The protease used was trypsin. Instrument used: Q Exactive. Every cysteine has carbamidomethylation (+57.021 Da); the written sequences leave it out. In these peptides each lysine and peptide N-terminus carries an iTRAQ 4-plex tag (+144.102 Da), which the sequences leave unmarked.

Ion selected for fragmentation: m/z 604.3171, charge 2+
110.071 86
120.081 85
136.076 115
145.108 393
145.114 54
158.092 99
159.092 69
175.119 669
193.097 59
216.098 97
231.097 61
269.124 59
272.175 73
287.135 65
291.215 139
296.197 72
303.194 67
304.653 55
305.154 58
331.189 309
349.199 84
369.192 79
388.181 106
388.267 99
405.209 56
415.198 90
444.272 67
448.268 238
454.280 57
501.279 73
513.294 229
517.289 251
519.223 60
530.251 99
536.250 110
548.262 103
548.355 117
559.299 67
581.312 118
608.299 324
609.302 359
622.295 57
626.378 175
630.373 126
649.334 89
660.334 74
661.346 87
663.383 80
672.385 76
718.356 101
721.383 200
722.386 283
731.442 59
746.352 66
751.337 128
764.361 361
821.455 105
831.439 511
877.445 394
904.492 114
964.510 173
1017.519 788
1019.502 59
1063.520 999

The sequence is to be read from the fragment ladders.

The precursor appears at m/z 604.3171 with charge 2+; its neutral mass is 1206.620 Da.

Series: y; read from: C-terminus; start: water plus a proton (19.018):
y1 175.119: +156.101 = R
y3 405.209: +230.090 = a gap, perhaps E + T, or M + V
y4 536.250: +131.041 = M
y5 649.334: +113.084 = L/I
y6 764.361: +115.027 = maybe D
y7 877.445: +113.084 = L/I
Remainder from the last y ion to MH+: 330.18 = W with the terminal +144.10

Beginning at a proton (1.007), read the b ions from the N-terminus:
b1 331.189: +330.182 = W with the terminal +144.10
b2 444.272: +113.083 = L/I
b3 559.299: +115.027 = maybe D
b4 672.385: +113.086 = L/I

Together the steps give WL(115.027 Da)LM(230.090 Da)R, with each open stretch written as its mass. Mass does not tell L from I, so L stands for either.

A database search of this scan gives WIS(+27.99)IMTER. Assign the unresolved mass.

S(+27.99) weighs 115.027, for the gap of 115.027.
TE weighs 230.090, for the gap of 230.090.
Peptide mass: 1206.619 Da (calculated).

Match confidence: 90%
Annotation: 145.108 -> intact tag, 158.092 -> y1-NH3, 159.092 -> imm. W, 175.119 -> y1, 287.135 -> y2-NH3, 303.194 -> a1, 331.189 -> b1, 388.181 -> y3-NH3, 405.209 -> y3, 444.272 -> b2, 519.223 -> y4-NH3, 536.250 -> y4, 559.299 -> b3, 649.334 -> y5, 672.385 -> b4, 746.352 -> y6-H2O, 764.361 -> y6, 877.445 -> y7